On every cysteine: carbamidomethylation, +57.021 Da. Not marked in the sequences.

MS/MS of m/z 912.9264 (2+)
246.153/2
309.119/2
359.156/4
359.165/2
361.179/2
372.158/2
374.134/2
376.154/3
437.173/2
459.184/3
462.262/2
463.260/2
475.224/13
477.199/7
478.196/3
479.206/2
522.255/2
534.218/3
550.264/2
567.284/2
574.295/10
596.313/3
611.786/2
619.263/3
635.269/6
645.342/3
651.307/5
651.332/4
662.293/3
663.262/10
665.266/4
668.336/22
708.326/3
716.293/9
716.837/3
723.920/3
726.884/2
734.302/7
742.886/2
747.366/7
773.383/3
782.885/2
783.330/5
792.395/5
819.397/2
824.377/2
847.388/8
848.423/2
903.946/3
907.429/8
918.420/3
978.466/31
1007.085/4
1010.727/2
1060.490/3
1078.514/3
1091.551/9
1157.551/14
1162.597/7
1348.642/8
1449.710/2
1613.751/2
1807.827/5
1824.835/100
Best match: DPYTGEAIADFAVNDAR (very high)
Modified residues: none | Monoisotopic mass: 1823.8326 Da | Precursor mass error: +3.1 ppm | Protein match: N-succinylglutamate 5-semialdehyde dehydrogenase 1 (astD1, Q9AAL5) | Precursor neutral mass: 1823.838 Da | Residues whose order the peaks leave open: D1-Y3, A16-R17
Fragment matches: 246.153 [y2], 359.156 [internal TGEA], 361.179 [y3], 376.154 [b3], 459.184 [b4-H2O], 475.224 [y4], 477.199 [b4], 534.218 [b5], 574.295 [y5], 635.269 [a6], 645.342 [y6], 663.262 [b6], 716.293 [b7-H2O], 716.837 [y14-NH3²⁺], 734.302 [b7], 792.395 [y7], 847.388 [b8], 907.429 [y8], 918.420 [b9], 978.466 [y9], 1091.551 [y10], 1162.597 [y11], 1348.642 [y13], 1449.710 [y14], 1824.835 [p]

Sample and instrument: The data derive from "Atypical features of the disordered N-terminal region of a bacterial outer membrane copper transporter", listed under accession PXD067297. The sample was obtained from Caulobacter vibrioides NA1000. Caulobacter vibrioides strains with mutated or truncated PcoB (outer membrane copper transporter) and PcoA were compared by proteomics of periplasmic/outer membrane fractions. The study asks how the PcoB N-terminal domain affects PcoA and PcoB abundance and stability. For digestion, trypsin was used. MS instrument: timsTOF Pro.